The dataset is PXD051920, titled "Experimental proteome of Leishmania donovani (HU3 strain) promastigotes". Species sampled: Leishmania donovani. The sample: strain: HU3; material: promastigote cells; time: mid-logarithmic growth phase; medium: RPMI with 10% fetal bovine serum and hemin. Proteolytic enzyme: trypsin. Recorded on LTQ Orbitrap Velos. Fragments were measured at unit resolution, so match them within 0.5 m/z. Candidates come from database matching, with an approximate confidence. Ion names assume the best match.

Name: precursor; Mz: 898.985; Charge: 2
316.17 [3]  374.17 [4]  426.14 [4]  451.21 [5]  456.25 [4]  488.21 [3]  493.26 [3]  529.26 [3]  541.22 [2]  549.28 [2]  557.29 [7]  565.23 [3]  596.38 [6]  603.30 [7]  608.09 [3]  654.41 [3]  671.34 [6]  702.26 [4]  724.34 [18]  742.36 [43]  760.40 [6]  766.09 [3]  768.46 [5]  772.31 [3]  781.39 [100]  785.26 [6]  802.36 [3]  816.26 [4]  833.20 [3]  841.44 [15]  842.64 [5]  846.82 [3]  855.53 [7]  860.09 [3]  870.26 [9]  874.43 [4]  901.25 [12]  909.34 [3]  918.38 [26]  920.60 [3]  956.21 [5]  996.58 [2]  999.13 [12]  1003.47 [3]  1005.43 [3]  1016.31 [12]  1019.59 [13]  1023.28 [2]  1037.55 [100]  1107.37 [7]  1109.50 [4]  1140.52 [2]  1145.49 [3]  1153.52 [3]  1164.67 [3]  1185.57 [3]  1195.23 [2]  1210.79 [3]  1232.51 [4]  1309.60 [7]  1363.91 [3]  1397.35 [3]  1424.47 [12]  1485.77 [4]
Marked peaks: y7 = 742.36, y8 = 841.44, y10 = 1037.55, b8 = 760.40, y7-H2O = 724.34, y10-H2O = 1019.59, b7-H2O = 671.34, y8 isotope = 842.64
Leading candidate: TIGQSTTAPVVPNADAVR
Posterior probability: 0.60
Neutral mass: 1795.955 Da